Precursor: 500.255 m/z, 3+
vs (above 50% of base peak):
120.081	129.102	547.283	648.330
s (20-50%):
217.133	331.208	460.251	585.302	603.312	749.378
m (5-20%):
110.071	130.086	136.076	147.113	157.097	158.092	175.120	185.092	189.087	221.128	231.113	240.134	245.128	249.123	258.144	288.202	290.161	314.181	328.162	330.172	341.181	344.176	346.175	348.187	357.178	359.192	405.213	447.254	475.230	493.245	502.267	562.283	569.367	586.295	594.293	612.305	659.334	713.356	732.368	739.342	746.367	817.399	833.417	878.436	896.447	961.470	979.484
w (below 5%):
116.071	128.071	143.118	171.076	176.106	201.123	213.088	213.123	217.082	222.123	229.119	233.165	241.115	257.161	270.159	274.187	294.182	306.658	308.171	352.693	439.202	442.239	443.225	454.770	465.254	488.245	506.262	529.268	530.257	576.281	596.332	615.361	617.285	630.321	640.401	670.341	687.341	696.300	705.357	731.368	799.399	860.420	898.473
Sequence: KEPFTFTTSEGVR
Confidence: 99%
Other contenders: none
Backbone bonds with an ion: 10 of 12
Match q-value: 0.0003
Source protein: Dipeptidyl-peptidase IV (PBR_2001, D8DWG8)
Location: 478-490
Organism: Segatella baroniae
Neutral mass: 1497.743 Da
Stretches of unproven order: K1-E2, P3-F4
Fragment ions: y1 +R at 175.120, y2 +V at 274.187, y3 +G at 331.208, y4 +E at 460.251, y5 +S at 547.283, y6 +T at 648.330, y7 +T at 749.378, y8 +F at 896.447, b2 +KE at 258.144, b4 +PF at 502.267, b5 +T at 603.312, y1-17 at 158.092, y2-17 at 257.161, y3-17 at 314.181, y4-18 at 442.239, y4-17 at 443.225, y5-18 at 529.268, y5-17 at 530.257, y6-18 at 630.321, y7-18 at 731.368, y8-18 at 878.436, y9-18 at 979.484, y11-18^2 at 612.305, b2-18 at 240.134, b2-17 at 241.115, b5-18 at 585.302, b6-18 at 732.368, b7-18 at 833.417, GV-28 internal at 129.102, GV internal at 157.097, TS-18 internal at 171.076, TS internal at 189.087, SE internal at 217.082, PF-28 internal at 217.133, FT-28 internal at 221.128, FT-18 internal at 231.113, PF internal at 245.128, FT internal at 249.123, PFT-18 internal at 328.162, PFT internal at 346.175, PFTF internal at 493.245, PFTFT internal at 594.293, imm. F at 120.081
Another precursor seems to contribute: LKDLVIASPDVGGSK (3+), giving y1 at 147.113, y4 at 348.187, y5 at 447.254, y6 at 562.283, b5 at 569.367, y7 at 659.334, y8 at 746.367, y9 at 817.399

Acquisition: In terms of species, the sample is from Segatella baroniae B14. Recorded for this sample: strain: B14; material: cells; medium: M2-B. Proteolytic enzyme: trypsin. The fragmentation method was HCD, and the measurements were made on Q Exactive HF.